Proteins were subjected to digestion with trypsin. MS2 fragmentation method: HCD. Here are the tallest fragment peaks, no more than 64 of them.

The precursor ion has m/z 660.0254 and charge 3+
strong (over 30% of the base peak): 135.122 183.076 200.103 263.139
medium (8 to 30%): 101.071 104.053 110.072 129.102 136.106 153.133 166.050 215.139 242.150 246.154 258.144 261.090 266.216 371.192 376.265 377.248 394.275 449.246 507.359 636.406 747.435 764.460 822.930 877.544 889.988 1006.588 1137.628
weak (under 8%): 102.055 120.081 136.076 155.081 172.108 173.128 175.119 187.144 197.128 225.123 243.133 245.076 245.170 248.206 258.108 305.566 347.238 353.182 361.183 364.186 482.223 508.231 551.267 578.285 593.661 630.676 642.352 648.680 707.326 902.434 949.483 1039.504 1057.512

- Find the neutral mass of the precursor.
  Neutral mass = 3 × (m/z − 1.00728) = 1977.054 Da.

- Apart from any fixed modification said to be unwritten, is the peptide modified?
  Yes. Mods: a heavy SILAC label on K3, a heavy SILAC label on K7 and a heavy SILAC label on K16.

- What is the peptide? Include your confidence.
  AQK[+6.0201]DEEK[+6.0201]MEIQEIQLK[+6.0201], probability 0.99

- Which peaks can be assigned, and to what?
  153.133 -> y1, 266.216 -> y2, 394.275 -> y3, 507.359 -> y4, 636.406 -> y5, 764.460 -> y6, 877.544 -> y7, 1006.588 -> y8, 1137.628 -> y9, 822.930 -> y13 2+, 889.988 -> y14 2+, 593.661 -> y14 3+, 200.103 -> b2, 449.246 -> b4, 225.123 -> b4 2+, 578.285 -> b5, 707.326 -> b6, 551.267 -> b9 2+, 135.122 -> y1-H2O, 136.106 -> y1-NH3, 248.206 -> y2-H2O, 376.265 -> y3-H2O, 377.248 -> y3-NH3, 747.435 -> y6-NH3, 183.076 -> b2-NH3, 172.108 -> a2, 215.139 -> int. EI-CO, 242.150 -> int. IQ, 243.133 -> int. EI, 245.076 -> int. DE, 258.108 -> int. QE, 261.090 -> int. ME, 353.182 -> int. EIQ-H2O, 371.192 -> int. EIQ, 508.231 -> int. K[+6.0201]DEE, 101.071 -> immonium Q, 102.055 -> immonium E, 104.053 -> immonium M